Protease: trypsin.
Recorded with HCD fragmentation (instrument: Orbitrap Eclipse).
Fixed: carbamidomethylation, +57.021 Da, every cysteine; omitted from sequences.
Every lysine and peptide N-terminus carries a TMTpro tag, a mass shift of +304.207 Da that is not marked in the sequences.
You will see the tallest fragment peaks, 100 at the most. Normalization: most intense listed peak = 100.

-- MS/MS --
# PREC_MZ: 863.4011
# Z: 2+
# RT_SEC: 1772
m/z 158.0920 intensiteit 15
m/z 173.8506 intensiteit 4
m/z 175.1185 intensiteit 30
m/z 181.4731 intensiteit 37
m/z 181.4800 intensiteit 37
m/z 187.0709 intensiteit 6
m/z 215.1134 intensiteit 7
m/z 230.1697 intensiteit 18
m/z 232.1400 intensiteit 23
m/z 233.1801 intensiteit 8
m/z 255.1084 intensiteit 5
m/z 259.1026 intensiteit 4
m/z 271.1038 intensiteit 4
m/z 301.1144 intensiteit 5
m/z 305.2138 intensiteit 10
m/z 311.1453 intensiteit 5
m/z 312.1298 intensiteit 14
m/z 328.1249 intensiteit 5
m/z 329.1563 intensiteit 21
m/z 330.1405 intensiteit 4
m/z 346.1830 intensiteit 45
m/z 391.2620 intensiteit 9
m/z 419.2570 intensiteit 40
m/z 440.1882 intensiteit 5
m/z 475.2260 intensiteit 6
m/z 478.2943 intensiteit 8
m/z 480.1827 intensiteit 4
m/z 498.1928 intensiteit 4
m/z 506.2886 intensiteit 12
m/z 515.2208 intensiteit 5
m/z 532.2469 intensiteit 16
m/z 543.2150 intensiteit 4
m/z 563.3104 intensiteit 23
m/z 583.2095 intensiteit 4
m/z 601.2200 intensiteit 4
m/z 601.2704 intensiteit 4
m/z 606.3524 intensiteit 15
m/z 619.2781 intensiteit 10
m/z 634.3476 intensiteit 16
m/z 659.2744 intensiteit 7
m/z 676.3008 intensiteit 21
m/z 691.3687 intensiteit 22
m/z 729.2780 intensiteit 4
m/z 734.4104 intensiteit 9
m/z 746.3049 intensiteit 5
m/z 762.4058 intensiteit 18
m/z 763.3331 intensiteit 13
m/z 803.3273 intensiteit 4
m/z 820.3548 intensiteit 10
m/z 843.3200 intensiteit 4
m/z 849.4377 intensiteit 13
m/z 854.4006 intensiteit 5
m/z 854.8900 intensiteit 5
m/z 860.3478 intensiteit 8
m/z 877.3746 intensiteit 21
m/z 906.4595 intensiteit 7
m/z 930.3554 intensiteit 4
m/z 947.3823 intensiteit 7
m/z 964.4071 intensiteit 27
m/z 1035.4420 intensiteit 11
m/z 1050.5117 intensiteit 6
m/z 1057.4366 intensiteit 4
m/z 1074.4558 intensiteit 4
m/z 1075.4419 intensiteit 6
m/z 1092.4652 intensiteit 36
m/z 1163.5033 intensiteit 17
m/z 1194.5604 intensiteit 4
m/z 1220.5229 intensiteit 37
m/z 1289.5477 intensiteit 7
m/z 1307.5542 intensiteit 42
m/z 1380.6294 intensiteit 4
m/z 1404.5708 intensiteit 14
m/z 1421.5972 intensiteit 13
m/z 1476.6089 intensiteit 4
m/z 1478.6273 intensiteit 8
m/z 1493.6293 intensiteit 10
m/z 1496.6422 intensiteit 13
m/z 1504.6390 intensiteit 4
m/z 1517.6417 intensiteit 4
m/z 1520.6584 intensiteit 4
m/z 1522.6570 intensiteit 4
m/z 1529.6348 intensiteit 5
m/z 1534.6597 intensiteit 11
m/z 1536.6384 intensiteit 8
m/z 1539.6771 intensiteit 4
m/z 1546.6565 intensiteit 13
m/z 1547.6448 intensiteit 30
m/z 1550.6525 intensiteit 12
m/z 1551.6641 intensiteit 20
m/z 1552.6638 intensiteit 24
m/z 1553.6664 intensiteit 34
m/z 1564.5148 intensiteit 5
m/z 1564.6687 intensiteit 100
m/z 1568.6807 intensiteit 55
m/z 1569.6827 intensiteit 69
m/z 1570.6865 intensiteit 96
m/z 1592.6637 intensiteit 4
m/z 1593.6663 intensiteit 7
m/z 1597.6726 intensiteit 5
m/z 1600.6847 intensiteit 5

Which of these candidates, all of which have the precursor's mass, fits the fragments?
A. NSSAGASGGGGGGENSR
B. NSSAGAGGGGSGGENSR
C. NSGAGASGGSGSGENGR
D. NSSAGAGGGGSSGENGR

Answer: C
Per candidate, the matched b and y ions number 8 for A, 11 for B, 27 for C and 17 for D.

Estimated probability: 90%
Peaks accounted for: y1 +R 175.1185, y2 +G 232.1400, y3 +N 346.1830, y4 +E 475.2260, y5 +G 532.2469, y6 +S 619.2781, y7 +G 676.3008, y8 +S 763.3331, y9 +G 820.3548, y10 +G 877.3746, y11 +S 964.4071, y12 +A 1035.4420, y13 +G 1092.4652, y14 +A 1163.5033, y15 +G 1220.5229, y16 +S 1307.5542, b1 +N 419.2570, b2 +S 506.2886, b3 +G 563.3104, b4 +A 634.3476, b5 +G 691.3687, b6 +A 762.4058, b7 +S 849.4377, b8 +G 906.4595, b10 +GS 1050.5117, b12 +GS 1194.5604, b14 +GE 1380.6294, y1-NH3 158.0920, y2-NH3 215.1134, y3-NH3 329.1563, y5-NH3 515.2208, y6-H2O 601.2704, y7-NH3 659.2744, y8-NH3 746.3049, y9-NH3 803.3273, y10-NH3 860.3478, y11-NH3 947.3823, y13-H2O 1074.4558, y13-NH3 1075.4419, y16-H2O 1289.5477, b16-NH3 1534.6597, a1 391.2620, a2 478.2943, a4 606.3524, a6 734.4104, parent-H2O^2 854.4006, parent-NH3^2 854.8900, int(GE) 187.0709, int(GGSG) 259.1026, int(GEN) 301.1144, tag ion 305.2138